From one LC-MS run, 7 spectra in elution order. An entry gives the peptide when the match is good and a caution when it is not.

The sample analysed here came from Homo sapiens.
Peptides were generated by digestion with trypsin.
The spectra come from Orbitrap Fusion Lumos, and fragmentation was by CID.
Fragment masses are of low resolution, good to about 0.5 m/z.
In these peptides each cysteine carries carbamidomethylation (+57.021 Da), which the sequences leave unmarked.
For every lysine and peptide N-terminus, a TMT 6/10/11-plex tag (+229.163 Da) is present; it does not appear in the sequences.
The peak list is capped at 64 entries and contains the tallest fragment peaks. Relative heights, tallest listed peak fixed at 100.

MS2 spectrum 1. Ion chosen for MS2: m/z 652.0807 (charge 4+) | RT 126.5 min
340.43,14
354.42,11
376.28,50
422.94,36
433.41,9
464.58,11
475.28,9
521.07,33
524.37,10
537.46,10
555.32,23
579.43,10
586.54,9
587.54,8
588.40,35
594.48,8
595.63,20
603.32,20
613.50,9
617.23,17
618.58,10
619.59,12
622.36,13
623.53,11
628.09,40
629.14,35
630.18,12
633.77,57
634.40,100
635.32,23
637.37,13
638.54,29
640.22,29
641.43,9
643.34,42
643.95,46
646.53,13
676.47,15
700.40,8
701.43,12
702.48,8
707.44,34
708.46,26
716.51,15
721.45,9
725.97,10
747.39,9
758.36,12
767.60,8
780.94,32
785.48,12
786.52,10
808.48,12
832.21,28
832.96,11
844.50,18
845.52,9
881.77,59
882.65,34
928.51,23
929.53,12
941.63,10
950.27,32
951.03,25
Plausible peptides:
- HLGGIPWTYAEDAVPTLTPCR, carrying a sodium ion in place of a proton (+21.982 Da) at an undetermined site, very low, 35%
- none of these, moderate, 65%
Annotation:
340.43,14 (n/a)
354.42,11 (b5++)
376.28,50 (n/a)
422.94,36 (y7++)
433.41,9 (n/a)
464.58,11 (n/a)
475.28,9 (n/a)
521.07,33 (n/a)
524.37,10 (n/a)
537.46,10 (b3)
555.32,23 (n/a)
579.43,10 (n/a)
586.54,9 (n/a)
587.54,8 (n/a)
588.40,35 (n/a)
594.48,8 (b4)
595.63,20 (n/a)
603.32,20 (n/a)
613.50,9 (n/a)
617.23,17 (n/a)
618.58,10 (n/a)
619.59,12 (n/a)
622.36,13 (n/a)
623.53,11 (n/a)
628.09,40 (b9++)
629.14,35 (n/a)
630.18,12 (n/a)
633.77,57 (n/a)
634.40,100 (n/a)
635.32,23 (n/a)
637.37,13 (n/a)
638.54,29 (n/a)
640.22,29 (n/a)
641.43,9 (n/a)
643.34,42 (n/a)
643.95,46 (n/a)
646.53,13 (y5)
676.47,15 (y12++)
700.40,8 (n/a)
701.43,12 (n/a)
702.48,8 (n/a)
707.44,34 (b5)
708.46,26 (n/a)
716.51,15 (n/a)
721.45,9 (n/a)
725.97,10 (n/a)
747.39,9 (y6)
758.36,12 (n/a)
767.60,8 (n/a)
780.94,32 (n/a)
785.48,12 (n/a)
786.52,10 (n/a)
808.48,12 (y14++)
832.21,28 (b13++)
832.96,11 (n/a)
844.50,18 (y7)
845.52,9 (y7 isotope)
881.77,59 (b14++)
882.65,34 (n/a)
928.51,23 (n/a)
929.53,12 (n/a)
941.63,10 (n/a)
950.27,32 (y16++)
951.03,25 (n/a)

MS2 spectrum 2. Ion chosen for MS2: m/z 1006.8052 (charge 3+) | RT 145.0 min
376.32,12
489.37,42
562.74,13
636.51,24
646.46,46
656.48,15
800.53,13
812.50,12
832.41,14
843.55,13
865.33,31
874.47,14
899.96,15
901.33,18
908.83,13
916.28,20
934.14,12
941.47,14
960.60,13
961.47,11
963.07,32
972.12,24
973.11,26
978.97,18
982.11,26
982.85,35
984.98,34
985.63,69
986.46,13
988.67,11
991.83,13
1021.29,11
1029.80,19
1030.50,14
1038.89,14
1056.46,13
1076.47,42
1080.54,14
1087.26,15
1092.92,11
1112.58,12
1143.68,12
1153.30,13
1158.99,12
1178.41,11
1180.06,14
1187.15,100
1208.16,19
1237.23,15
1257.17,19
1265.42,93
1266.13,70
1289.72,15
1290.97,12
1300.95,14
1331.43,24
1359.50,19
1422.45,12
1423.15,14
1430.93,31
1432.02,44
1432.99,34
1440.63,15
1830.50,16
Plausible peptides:
- ATEDGEEDEEMIESIENLEDLK with a sodium ion in place of a proton (+21.982 Da) (unlocalised), high, 90%
Annotation:
376.32,12 (y1)
489.37,42 (y2)
562.74,13 (n/a)
636.51,24 (n/a)
646.46,46 (b4)
656.48,15 (y9++)
800.53,13 (n/a)
812.50,12 (n/a)
832.41,14 (b6)
843.55,13 (n/a)
865.33,31 (n/a)
874.47,14 (n/a)
899.96,15 (n/a)
901.33,18 (n/a)
908.83,13 (n/a)
916.28,20 (n/a)
934.14,12 (n/a)
941.47,14 (n/a)
960.60,13 (y6)
961.47,11 (n/a)
963.07,32 (y14-H2O++)
972.12,24 (y14++)
973.11,26 (n/a)
978.97,18 (n/a)
982.11,26 (n/a)
982.85,35 (n/a)
984.98,34 (n/a)
985.63,69 (n/a)
986.46,13 (n/a)
988.67,11 (n/a)
991.83,13 (n/a)
1021.29,11 (n/a)
1029.80,19 (y15++ or b16++)
1030.50,14 (n/a)
1038.89,14 (n/a)
1056.46,13 (n/a)
1076.47,42 (b8)
1080.54,14 (n/a)
1087.26,15 (b17++)
1092.92,11 (n/a)
1112.58,12 (n/a)
1143.68,12 (b18++)
1153.30,13 (n/a)
1158.99,12 (y17++)
1178.41,11 (n/a)
1180.06,14 (n/a)
1187.15,100 (y18++)
1208.16,19 (b19++)
1237.23,15 (n/a)
1257.17,19 (n/a)
1265.42,93 (b20++)
1266.13,70 (n/a)
1289.72,15 (n/a)
1290.97,12 (n/a)
1300.95,14 (n/a)
1331.43,24 (n/a)
1359.50,19 (y21++)
1422.45,12 (n/a)
1423.15,14 (n/a)
1430.93,31 (n/a)
1432.02,44 (n/a)
1432.99,34 (n/a)
1440.63,15 (y10)
1830.50,16 (n/a)

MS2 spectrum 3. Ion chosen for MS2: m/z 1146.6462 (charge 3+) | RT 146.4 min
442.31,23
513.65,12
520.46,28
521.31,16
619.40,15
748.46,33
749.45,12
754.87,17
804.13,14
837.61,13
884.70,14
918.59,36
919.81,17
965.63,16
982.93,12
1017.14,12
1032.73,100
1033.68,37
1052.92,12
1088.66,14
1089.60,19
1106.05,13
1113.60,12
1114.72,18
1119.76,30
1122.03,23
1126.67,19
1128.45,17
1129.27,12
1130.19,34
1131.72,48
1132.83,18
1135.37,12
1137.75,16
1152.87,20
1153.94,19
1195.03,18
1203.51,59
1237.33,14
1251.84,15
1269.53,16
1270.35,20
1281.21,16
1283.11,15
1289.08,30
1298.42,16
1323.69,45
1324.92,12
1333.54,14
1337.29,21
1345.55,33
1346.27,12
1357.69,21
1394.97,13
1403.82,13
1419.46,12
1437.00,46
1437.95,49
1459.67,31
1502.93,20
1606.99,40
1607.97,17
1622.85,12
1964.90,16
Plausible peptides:
- LVPGGLAQSTGLLAVNDEVLEVN[Deamidated]GIEVSGK, low, 60%
- LVPGGLAQSTGLLAVNDEVLEVNGIEVSGK as its M+1 isotope, very low, 30%
- none of these, very low, 10%
A deamidated peptide is hard to tell from a heavier isotope of the unmodified one.
Annotation for the first candidate:
442.31,23 (b2)
513.65,12 (n/a)
520.46,28 (y3)
521.31,16 (n/a)
619.40,15 (y4)
748.46,33 (y5)
749.45,12 (y5 isotope)
754.87,17 (n/a)
804.13,14 (b15++)
837.61,13 (b7)
884.70,14 (n/a)
918.59,36 (y7)
919.81,17 (n/a)
965.63,16 (b8)
982.93,12 (b18++)
1017.14,12 (n/a)
1032.73,100 (b19++)
1033.68,37 (n/a)
1052.92,12 (n/a)
1088.66,14 (n/a)
1089.60,19 (b20++)
1106.05,13 (n/a)
1113.60,12 (n/a)
1114.72,18 (y19++ or y9-H2O)
1119.76,30 (n/a)
1122.03,23 (n/a)
1126.67,19 (n/a)
1128.45,17 (n/a)
1129.27,12 (n/a)
1130.19,34 (n/a)
1131.72,48 (n/a)
1132.83,18 (n/a)
1135.37,12 (n/a)
1137.75,16 (n/a)
1152.87,20 (n/a)
1153.94,19 (n/a)
1195.03,18 (n/a)
1203.51,59 (b22++)
1237.33,14 (y22++)
1251.84,15 (b23-H2O++)
1269.53,16 (n/a)
1270.35,20 (n/a)
1281.21,16 (n/a)
1283.11,15 (n/a)
1289.08,30 (b24++)
1298.42,16 (n/a)
1323.69,45 (b12)
1324.92,12 (n/a)
1333.54,14 (n/a)
1337.29,21 (n/a)
1345.55,33 (b25++)
1346.27,12 (n/a)
1357.69,21 (y11-NH3)
1394.97,13 (n/a)
1403.82,13 (n/a)
1419.46,12 (n/a)
1437.00,46 (b13)
1437.95,49 (b13 isotope)
1459.67,31 (b27++)
1502.93,20 (n/a)
1606.99,40 (b15)
1607.97,17 (b15 isotope)
1622.85,12 (n/a)
1964.90,16 (n/a)

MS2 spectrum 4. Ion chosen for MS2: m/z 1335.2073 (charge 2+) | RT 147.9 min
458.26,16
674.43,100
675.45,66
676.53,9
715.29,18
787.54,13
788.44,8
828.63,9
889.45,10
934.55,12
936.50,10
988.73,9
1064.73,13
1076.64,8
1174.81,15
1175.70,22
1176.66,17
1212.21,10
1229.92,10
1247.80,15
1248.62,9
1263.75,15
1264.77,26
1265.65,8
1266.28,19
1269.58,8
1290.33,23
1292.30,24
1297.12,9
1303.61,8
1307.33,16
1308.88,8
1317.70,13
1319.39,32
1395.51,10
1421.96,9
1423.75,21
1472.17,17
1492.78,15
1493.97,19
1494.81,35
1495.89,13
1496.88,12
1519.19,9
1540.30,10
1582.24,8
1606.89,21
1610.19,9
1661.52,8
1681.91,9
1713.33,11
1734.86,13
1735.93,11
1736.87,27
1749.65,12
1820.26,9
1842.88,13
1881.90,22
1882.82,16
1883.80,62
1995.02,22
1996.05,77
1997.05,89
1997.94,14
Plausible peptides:
- LDSLGLCSVSCALEFIPNSK as its M+1 isotope, very high, 99%
Annotation:
458.26,16 (b2)
674.43,100 (y4)
675.45,66 (n/a)
676.53,9 (n/a)
715.29,18 (b5)
787.54,13 (y5)
788.44,8 (n/a)
828.63,9 (b6)
889.45,10 (n/a)
934.55,12 (y6)
936.50,10 (n/a)
988.73,9 (n/a)
1064.73,13 (n/a)
1076.64,8 (n/a)
1174.81,15 (n/a)
1175.70,22 (n/a)
1176.66,17 (y8)
1212.21,10 (n/a)
1229.92,10 (n/a)
1247.80,15 (y9)
1248.62,9 (y9 isotope)
1263.75,15 (n/a)
1264.77,26 (n/a)
1265.65,8 (n/a)
1266.28,19 (n/a)
1269.58,8 (n/a)
1290.33,23 (n/a)
1292.30,24 (n/a)
1297.12,9 (n/a)
1303.61,8 (n/a)
1307.33,16 (n/a)
1308.88,8 (n/a)
1317.70,13 (n/a)
1319.39,32 (n/a)
1395.51,10 (n/a)
1421.96,9 (n/a)
1423.75,21 (n/a)
1472.17,17 (n/a)
1492.78,15 (b12)
1493.97,19 (n/a)
1494.81,35 (y11)
1495.89,13 (y11 isotope)
1496.88,12 (n/a)
1519.19,9 (n/a)
1540.30,10 (n/a)
1582.24,8 (n/a)
1606.89,21 (n/a)
1610.19,9 (n/a)
1661.52,8 (n/a)
1681.91,9 (n/a)
1713.33,11 (n/a)
1734.86,13 (b14)
1735.93,11 (b14 isotope)
1736.87,27 (n/a)
1749.65,12 (n/a)
1820.26,9 (n/a)
1842.88,13 (n/a)
1881.90,22 (b15)
1882.82,16 (b15 isotope)
1883.80,62 (n/a)
1995.02,22 (b16)
1996.05,77 (n/a)
1997.05,89 (n/a)
1997.94,14 (n/a)

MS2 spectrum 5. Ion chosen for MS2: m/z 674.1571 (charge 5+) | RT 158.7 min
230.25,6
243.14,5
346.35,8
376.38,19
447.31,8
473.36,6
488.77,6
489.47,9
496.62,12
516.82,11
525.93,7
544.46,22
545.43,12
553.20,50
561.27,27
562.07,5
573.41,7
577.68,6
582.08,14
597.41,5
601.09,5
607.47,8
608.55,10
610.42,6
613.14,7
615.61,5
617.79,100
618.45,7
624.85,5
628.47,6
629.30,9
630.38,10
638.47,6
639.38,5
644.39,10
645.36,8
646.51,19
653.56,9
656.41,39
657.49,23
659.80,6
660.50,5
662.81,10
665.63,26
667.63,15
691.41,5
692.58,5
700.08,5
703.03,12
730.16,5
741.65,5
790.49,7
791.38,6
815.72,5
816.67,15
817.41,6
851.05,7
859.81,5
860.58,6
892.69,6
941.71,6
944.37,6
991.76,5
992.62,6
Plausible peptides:
- YDVPSNAELWQVSWQPFLDGIFPAK as its M+1 isotope, high, 85%
- none of these, very low, 15%
Annotation:
230.25,6 (n/a)
243.14,5 (n/a)
346.35,8 (y4++)
376.38,19 (y1)
447.31,8 (y2)
473.36,6 (n/a)
488.77,6 (n/a)
489.47,9 (n/a)
496.62,12 (n/a)
516.82,11 (n/a)
525.93,7 (n/a)
544.46,22 (y3)
545.43,12 (n/a)
553.20,50 (b8++)
561.27,27 (n/a)
562.07,5 (n/a)
573.41,7 (n/a)
577.68,6 (n/a)
582.08,14 (n/a)
597.41,5 (n/a)
601.09,5 (n/a)
607.47,8 (b3)
608.55,10 (n/a)
610.42,6 (n/a)
613.14,7 (n/a)
615.61,5 (n/a)
617.79,100 (n/a)
618.45,7 (n/a)
624.85,5 (n/a)
628.47,6 (n/a)
629.30,9 (n/a)
630.38,10 (n/a)
638.47,6 (n/a)
639.38,5 (n/a)
644.39,10 (n/a)
645.36,8 (n/a)
646.51,19 (n/a)
653.56,9 (n/a)
656.41,39 (n/a)
657.49,23 (n/a)
659.80,6 (n/a)
660.50,5 (n/a)
662.81,10 (n/a)
665.63,26 (n/a)
667.63,15 (y10++)
691.41,5 (y4)
692.58,5 (n/a)
700.08,5 (n/a)
703.03,12 (b10++)
730.16,5 (n/a)
741.65,5 (n/a)
790.49,7 (n/a)
791.38,6 (n/a)
815.72,5 (n/a)
816.67,15 (b12++)
817.41,6 (n/a)
851.05,7 (n/a)
859.81,5 (n/a)
860.58,6 (n/a)
892.69,6 (n/a)
941.71,6 (n/a)
944.37,6 (n/a)
991.76,5 (n/a)
992.62,6 (n/a)

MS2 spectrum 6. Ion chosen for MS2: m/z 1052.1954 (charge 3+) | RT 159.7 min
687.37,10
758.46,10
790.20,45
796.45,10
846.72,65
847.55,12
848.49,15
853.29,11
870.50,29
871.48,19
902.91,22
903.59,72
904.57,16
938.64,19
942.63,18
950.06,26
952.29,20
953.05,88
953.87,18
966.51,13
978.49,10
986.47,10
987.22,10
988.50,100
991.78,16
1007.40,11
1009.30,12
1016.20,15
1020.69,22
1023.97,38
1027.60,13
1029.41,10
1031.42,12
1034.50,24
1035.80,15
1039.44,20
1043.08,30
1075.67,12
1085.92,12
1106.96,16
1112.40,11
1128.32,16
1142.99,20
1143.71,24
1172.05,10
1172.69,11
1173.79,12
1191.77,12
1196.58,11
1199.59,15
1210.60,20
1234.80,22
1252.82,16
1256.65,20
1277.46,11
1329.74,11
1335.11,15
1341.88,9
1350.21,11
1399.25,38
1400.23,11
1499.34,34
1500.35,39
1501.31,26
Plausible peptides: unidentified

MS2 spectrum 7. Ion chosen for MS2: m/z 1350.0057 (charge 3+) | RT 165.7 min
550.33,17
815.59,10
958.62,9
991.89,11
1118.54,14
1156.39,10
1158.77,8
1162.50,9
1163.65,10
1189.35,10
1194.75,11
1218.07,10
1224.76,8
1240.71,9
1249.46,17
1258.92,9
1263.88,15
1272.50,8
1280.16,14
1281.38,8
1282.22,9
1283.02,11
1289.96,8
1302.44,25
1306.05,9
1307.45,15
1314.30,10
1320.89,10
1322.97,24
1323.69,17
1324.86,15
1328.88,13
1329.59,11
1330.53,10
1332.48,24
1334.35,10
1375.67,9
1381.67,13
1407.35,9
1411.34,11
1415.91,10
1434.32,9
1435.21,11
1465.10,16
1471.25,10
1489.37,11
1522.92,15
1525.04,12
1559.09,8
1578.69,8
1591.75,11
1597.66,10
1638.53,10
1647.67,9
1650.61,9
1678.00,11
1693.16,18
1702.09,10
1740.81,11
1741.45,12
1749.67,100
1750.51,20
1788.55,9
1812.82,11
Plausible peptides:
- AGPSMQQDFYTVEDLATQLLSSAFVNLNNIPDYR as its M+1 isotope, low, 60%
- none of these, low, 40%
Annotation:
550.33,17 (y4)
815.59,10 (n/a)
958.62,9 (n/a)
991.89,11 (n/a)
1118.54,14 (y9)
1156.39,10 (n/a)
1158.77,8 (n/a)
1162.50,9 (n/a)
1163.65,10 (n/a)
1189.35,10 (n/a)
1194.75,11 (n/a)
1218.07,10 (n/a)
1224.76,8 (n/a)
1240.71,9 (n/a)
1249.46,17 (n/a)
1258.92,9 (n/a)
1263.88,15 (n/a)
1272.50,8 (n/a)
1280.16,14 (n/a)
1281.38,8 (n/a)
1282.22,9 (n/a)
1283.02,11 (n/a)
1289.96,8 (n/a)
1302.44,25 (n/a)
1306.05,9 (n/a)
1307.45,15 (n/a)
1314.30,10 (n/a)
1320.89,10 (n/a)
1322.97,24 (n/a)
1323.69,17 (n/a)
1324.86,15 (n/a)
1328.88,13 (n/a)
1329.59,11 (n/a)
1330.53,10 (n/a)
1332.48,24 (n/a)
1334.35,10 (n/a)
1375.67,9 (n/a)
1381.67,13 (n/a)
1407.35,9 (n/a)
1411.34,11 (n/a)
1415.91,10 (b24++)
1434.32,9 (n/a)
1435.21,11 (n/a)
1465.10,16 (n/a)
1471.25,10 (n/a)
1489.37,11 (n/a)
1522.92,15 (y13)
1525.04,12 (n/a)
1559.09,8 (n/a)
1578.69,8 (b27++)
1591.75,11 (y14-H2O)
1597.66,10 (n/a)
1638.53,10 (n/a)
1647.67,9 (n/a)
1650.61,9 (n/a)
1678.00,11 (n/a)
1693.16,18 (b29++)
1702.09,10 (n/a)
1740.81,11 (n/a)
1741.45,12 (n/a)
1749.67,100 (b30++)
1750.51,20 (n/a)
1788.55,9 (n/a)
1812.82,11 (n/a)